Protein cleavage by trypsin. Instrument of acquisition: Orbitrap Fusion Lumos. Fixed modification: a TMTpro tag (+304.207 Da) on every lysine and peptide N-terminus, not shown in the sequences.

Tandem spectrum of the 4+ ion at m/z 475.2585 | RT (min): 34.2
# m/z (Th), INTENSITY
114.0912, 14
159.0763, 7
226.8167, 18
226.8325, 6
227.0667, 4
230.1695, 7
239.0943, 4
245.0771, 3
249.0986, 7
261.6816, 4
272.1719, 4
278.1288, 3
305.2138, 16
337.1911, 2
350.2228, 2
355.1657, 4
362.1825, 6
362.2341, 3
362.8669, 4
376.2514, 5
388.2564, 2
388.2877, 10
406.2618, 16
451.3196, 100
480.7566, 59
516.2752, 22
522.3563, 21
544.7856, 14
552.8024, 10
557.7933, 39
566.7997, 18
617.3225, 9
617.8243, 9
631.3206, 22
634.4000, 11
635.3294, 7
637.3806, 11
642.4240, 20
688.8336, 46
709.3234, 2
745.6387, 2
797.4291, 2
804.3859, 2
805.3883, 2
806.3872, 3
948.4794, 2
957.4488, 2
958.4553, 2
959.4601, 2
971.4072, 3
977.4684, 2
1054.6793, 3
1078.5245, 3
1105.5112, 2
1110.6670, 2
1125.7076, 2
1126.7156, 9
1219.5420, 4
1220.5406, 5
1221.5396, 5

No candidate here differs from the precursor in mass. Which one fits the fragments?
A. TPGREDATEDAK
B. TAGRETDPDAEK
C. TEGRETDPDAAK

A = TPGREDATEDAK.

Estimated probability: 99%
Marked peaks:
mz,ion
227.0667,internal ED-H2O
245.0771,internal ED
261.6816,y2 2+
305.2138,cleaved tag
406.2618,b1
451.3196,y1
480.7566,b6 2+
516.2752,b7 2+
522.3563,y2
557.7933,b8-H2O 2+
566.7997,b8 2+
631.3206,b9 2+
637.3806,y3
688.8336,b10 2+